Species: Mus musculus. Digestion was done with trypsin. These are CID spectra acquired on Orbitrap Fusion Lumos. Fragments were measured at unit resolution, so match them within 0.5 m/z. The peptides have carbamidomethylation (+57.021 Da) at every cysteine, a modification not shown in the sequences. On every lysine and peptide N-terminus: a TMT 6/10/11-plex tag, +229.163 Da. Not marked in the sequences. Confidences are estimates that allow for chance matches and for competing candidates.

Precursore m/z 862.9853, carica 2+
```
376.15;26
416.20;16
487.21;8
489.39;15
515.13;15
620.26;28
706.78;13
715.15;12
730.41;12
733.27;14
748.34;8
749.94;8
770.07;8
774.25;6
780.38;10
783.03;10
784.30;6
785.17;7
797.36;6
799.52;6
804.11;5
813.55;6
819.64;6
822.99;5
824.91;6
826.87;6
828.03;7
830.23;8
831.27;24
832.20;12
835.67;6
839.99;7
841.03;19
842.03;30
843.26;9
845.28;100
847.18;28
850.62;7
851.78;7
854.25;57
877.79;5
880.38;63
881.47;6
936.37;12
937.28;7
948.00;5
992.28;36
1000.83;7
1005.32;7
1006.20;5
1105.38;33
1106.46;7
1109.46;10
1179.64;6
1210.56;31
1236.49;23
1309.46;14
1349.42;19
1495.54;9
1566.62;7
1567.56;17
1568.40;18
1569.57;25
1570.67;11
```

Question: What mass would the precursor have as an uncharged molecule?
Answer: 1723.956 Da, where the mass equals 2 times (m/z − 1.00728).

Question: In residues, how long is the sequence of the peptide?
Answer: The peptide is 11 residues long.

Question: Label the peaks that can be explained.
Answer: 376.15 = y1 +K, 620.26 = y3 +ML, 733.27 = y4 +I, 880.38 = y5 +F, 1109.46 = y7 +ND, 1210.56 = y8 +T, 1309.46 = y9 +V, 416.20 = b2 +GE, 515.13 = b3 +V, 730.41 = b5 +TN, 845.28 = b6 +D, 992.28 = b7 +F, 1105.38 = b8 +I, 1236.49 = b9 +M, 1349.42 = b10 +L, 487.21 = a3, 489.39 = y2 or y6-18^2+, 854.25 = p-18^2+, 881.47 = y5 iso1, 1106.46 = b8 iso1

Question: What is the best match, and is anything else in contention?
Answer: GEVTNDFIMLK (0.99)

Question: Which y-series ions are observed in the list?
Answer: y1, y3, y4, y5, y7, y8 and y9.

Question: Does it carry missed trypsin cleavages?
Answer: Zero.